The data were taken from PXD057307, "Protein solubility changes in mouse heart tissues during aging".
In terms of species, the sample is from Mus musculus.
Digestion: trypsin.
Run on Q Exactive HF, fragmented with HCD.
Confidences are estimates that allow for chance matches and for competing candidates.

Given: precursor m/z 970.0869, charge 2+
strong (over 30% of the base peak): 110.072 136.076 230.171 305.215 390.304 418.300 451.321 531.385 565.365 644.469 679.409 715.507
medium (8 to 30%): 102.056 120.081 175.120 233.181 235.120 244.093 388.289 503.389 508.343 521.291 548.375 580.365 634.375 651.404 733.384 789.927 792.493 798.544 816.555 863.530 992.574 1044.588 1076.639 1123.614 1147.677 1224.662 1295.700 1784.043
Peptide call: [TMTpro]-LLLATMEALNGGK[TMTpro]
Certainty: very strong, 99%
PTMs: a TMTpro tag on the N-terminus and a TMTpro tag on K13 | Matched intensity: 67% | Bond coverage: 12 of 12 | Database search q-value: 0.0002 | Source protein: Aldehyde dehydrogenase 1A1 (Aldh1a1, P24549) | Protein positions: 101-113 | Organism: Mus musculus | Precursor neutral mass: 1938.159 Da
Marked peaks: 418.300 (b1); 531.385 (b2); 644.469 (b3); 451.321 (y1); 305.215 (whole tag); 715.507 (b4); 565.365 (y3); 679.409 (y4); 390.304 (a1); 816.555 (b5); 1076.639 (b7); 508.343 (y2); 1147.677 (b8); 863.530 (y6); 792.493 (y5); 1224.662 (y9); 798.544 (b5-H2O); 992.574 (y7); 102.056 (imm. E); 1295.700 (y10); 1123.614 (y8); 503.389 (a2)